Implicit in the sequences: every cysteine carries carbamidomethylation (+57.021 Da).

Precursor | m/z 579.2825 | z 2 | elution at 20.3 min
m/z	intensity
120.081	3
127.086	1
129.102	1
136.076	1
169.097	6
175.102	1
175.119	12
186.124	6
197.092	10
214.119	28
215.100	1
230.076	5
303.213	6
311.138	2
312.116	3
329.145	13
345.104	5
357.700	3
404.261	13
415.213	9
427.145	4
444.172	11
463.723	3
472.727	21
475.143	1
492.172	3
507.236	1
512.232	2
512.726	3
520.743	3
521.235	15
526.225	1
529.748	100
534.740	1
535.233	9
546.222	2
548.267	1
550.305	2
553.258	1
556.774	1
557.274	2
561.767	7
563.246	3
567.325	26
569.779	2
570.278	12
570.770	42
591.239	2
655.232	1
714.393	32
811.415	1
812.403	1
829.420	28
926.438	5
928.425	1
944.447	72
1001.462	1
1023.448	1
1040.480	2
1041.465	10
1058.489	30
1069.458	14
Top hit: VNDDFYTKR, probability 99%
Modified residues: none; Calculated monoisotopic mass: 1156.5513 Da; Intensity explained: 89%; Bonds covered: 8 of 8; Measured neutral mass: 1156.550 Da; Residues whose order the peaks leave open: none
Assignments:
m/z 175.119: y1 +R
m/z 303.213: y2 +K
m/z 404.261: y3 +T
m/z 567.325: y4 +Y
m/z 714.393: y5 +F
m/z 357.700: y5++
m/z 829.420: y6 +D
m/z 415.213: y6++
m/z 944.447: y7 +D
m/z 472.727: y7++
m/z 1058.489: y8 +N
m/z 529.748: y8++
m/z 214.119: b2 +VN
m/z 329.145: b3 +D
m/z 444.172: b4 +D
m/z 591.239: b5 +F
m/z 811.415: y6-H2O
m/z 926.438: y7-H2O
m/z 463.723: y7-H2O++
m/z 1040.480: y8-H2O
m/z 1041.465: y8-NH3
m/z 520.743: y8-H2O++
m/z 521.235: y8-NH3++
m/z 197.092: b2-NH3
m/z 311.138: b3-H2O
m/z 312.116: b3-NH3
m/z 427.145: b4-NH3
m/z 186.124: a2
m/z 563.246: a5
m/z 570.278: p-H2O++
m/z 570.770: p-NH3++
m/z 230.076: internal-ND
m/z 345.104: internal-NDD
m/z 492.172: internal-NDDF
m/z 120.081: F immonium
m/z 136.076: Y immonium

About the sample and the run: Conditions of this sample: run type: standard. Fragmentation used: HCD. Sample: chemically synthesised peptides.